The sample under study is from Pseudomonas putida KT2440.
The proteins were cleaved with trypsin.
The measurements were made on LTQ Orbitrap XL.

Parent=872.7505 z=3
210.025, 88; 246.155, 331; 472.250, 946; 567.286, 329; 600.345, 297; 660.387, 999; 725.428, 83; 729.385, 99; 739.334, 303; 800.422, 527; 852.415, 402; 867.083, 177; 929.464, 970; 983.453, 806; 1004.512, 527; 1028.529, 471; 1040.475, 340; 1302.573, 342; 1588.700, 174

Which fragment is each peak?
246.16 y2, 472.25 y4, 600.35 y5, 729.39 y6, 800.42 y7, 929.46 y8, 1028.53 y9, 567.29 b5, 739.33 b7, 852.42 b8, 983.45 b9, 1040.48 b10, 1302.57 b12, 1588.70 b15

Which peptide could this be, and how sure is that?
[-17.0265]-QRIADGDLMGFDASQVEAEKPEAR
ID confidence: confident, 99%

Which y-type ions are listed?
y2, y4, y5, y6, y7, y8 and y9.